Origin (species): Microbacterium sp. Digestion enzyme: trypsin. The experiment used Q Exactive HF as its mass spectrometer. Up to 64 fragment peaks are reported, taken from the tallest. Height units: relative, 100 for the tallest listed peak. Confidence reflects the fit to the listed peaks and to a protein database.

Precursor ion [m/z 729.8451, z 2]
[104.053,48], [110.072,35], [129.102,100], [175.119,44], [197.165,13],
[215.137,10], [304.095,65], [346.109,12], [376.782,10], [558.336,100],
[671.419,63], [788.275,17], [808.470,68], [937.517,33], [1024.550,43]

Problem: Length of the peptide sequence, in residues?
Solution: 13 residues.

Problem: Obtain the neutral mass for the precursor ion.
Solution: (m/z − 1.00728) × 2 = 1457.676 Da.

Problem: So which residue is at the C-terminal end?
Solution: It is arginine (R).

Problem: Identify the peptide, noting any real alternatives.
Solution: MGDMSEHIAQLAR, 99%

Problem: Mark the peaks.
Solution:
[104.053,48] M immonium, [110.072,35] H immonium, [129.102,100] n/a, [175.119,44] y(1), [197.165,13] n/a,
[215.137,10] n/a, [304.095,65] b(3), [346.109,12] n/a, [376.782,10] n/a, [558.336,100] y(5),
[671.419,63] y(6), [788.275,17] b(7), [808.470,68] y(7), [937.517,33] y(8), [1024.550,43] y(9)